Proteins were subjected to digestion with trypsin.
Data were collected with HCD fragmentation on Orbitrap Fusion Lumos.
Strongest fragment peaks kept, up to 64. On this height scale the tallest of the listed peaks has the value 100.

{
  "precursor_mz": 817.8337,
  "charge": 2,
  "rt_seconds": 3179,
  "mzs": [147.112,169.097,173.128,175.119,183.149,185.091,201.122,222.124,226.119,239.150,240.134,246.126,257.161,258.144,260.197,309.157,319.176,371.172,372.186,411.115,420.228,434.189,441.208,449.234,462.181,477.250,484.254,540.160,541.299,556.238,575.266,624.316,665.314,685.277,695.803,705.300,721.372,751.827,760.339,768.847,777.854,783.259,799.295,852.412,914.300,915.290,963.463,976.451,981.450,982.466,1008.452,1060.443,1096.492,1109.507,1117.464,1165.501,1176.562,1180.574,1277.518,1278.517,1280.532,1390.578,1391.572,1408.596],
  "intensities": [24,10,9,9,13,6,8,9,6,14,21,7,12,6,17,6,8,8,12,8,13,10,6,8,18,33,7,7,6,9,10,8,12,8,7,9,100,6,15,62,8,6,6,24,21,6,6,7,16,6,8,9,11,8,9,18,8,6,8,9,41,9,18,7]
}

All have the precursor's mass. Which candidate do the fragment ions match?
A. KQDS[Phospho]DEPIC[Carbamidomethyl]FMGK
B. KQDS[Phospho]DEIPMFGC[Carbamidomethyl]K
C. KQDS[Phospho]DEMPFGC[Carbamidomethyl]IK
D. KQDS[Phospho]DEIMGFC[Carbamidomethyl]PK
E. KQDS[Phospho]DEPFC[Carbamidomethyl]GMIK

Answer: C (KQDS[Phospho]DEMPFGC[Carbamidomethyl]IK). The b and y ion matches total 7 for A, 7 for B, 13 for C, 7 for D and 8 for E.

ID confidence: almost certain
Peak identities: 147.112: y1 | 239.150: b2-H2O | 240.134: b2-NH3 | 257.161: b2 | 260.197: y2 | 372.186: b3 | 420.228: y3 | 441.208: b4-H3PO4 | 462.181: int(PFGC[Carbamidomethyl]) | 477.250: y4 | 556.238: b5-H3PO4 | 575.266: int(PFGC[Carbamidomethyl]I) | 624.316: y5 | 685.277: b6-H3PO4 | 695.803: b12-H3PO4²⁺ | 721.372: y6 | 768.847: prec-H3PO4²⁺ | 783.259: b6 | 852.412: y7 | 914.300: b7 | 981.450: y8 | 1060.443: b9-H3PO4 | 1096.492: y9 | 1117.464: b10-H3PO4 | 1165.501: y10-H3PO4 | 1280.532: y11-H3PO4 | 1390.578: b12-H3PO4 | 1408.596: y12-H3PO4